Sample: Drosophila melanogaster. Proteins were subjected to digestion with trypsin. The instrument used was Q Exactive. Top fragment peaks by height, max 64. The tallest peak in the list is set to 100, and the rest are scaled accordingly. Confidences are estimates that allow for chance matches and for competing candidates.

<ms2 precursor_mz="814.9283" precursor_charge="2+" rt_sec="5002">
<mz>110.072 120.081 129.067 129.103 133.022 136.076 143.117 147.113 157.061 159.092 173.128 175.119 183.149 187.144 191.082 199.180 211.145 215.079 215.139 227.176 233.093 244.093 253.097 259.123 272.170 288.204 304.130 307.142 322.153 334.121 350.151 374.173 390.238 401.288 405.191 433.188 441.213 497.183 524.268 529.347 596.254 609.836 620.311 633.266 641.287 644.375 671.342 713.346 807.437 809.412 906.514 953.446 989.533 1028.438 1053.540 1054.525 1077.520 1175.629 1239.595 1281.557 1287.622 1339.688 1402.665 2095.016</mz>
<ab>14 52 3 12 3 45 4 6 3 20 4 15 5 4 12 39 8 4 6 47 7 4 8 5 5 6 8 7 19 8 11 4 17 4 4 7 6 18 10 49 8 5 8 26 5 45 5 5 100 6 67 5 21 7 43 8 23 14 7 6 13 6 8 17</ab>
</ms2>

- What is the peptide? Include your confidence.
  1) IIYWM[Oxidation]VYN[Deamidated]GALIR, probability 99%

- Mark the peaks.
  129.067 [internal-GA], 136.076 [Y immonium], 159.092 [W immonium], 175.119 [y1], 199.180 [a2], 227.176 [b2], 244.093 [internal-N[Deamidated]GA], 288.204 [y2], 322.153 [internal-YW-CO], 334.121 [internal-WM[Oxidation]], 350.151 [internal-YW], 390.238 [b3], 401.288 [y3], 433.188 [internal-WM[Oxidation]V], 497.183 [internal-YWM[Oxidation]], 529.347 [y5], 596.254 [internal-YWM[Oxidation]V], 620.311 [y10^2+], 644.375 [y6], 807.437 [y7], 906.514 [y8], 1053.540 [y9], 1175.629 [y10-CH4SO]

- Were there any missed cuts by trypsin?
  The peptide contains none.